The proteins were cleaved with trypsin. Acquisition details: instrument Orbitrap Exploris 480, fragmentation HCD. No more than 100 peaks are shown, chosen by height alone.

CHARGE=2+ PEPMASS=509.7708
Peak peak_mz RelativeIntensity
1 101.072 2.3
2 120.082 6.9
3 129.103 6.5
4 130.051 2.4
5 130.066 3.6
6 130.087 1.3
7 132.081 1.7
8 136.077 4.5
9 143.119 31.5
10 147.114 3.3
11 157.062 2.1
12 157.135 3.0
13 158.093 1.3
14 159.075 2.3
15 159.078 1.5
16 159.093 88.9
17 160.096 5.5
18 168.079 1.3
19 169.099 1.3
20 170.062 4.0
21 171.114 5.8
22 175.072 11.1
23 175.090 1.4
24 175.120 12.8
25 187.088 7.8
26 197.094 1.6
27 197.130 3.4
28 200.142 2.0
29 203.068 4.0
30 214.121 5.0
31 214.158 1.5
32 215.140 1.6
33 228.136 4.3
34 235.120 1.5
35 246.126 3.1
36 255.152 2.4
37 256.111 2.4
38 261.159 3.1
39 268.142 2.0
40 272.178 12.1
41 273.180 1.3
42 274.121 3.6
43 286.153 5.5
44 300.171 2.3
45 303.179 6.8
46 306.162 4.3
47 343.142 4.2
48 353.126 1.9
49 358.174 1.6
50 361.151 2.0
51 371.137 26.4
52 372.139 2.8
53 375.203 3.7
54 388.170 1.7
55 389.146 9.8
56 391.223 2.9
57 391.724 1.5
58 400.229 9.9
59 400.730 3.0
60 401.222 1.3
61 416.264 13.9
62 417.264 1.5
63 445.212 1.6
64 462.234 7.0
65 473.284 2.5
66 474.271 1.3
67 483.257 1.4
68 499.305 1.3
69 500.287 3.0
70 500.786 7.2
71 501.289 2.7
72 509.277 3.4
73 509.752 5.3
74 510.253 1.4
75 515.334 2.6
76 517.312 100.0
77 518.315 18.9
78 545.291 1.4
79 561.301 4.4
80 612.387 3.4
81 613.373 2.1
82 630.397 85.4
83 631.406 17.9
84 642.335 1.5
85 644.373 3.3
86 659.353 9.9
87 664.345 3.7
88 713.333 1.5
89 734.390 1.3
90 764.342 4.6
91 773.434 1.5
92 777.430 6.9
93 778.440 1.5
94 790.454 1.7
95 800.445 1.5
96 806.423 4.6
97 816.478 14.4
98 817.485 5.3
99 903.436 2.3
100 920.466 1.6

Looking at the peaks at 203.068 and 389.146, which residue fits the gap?
It works out to 186.078, which fits tryptophan (W) (residue mass 186.079).

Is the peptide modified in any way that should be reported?
No modification to report.

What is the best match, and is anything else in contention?
1. DSWITIQR (prob. 99%)

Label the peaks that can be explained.
immonium Q (101.072) | y1-NH3+ (158.093) | immonium W (159.093) | immonium W M+1 (160.096) | a2+ (175.072) | y1+ (175.120) | int. IT-H2O (197.130) | b2+ (203.068) | int. IT (215.140) | int. SW-CO (246.126) | int. SW-H2O (256.111) | int. WI-CO (272.178) | int. WI-CO M+1 (273.180) | int. SW (274.121) | y2-NH3+ (286.153) | int. WI (300.171) | y2+ (303.179) | a3+ (361.151) | b3-H2O+ (371.137) | b3-H2O+ M+1 (372.139) | b3+ (389.146) | y6-NH3++ (400.229) | y6-NH3++ M+1 (400.730) | int. WIT (401.222) | y3+ (416.264) | y3+ M+1 (417.264) | y4-H2O+ (499.305) | y4-NH3+ (500.287) | y4+ (517.312) | y4+ M+1 (518.315) | y5-H2O+ (612.387) | y5-NH3+ (613.373) | y5+ (630.397) | y5+ M+1 (631.406) | y6+ (816.478) | y6+ M+1 (817.485)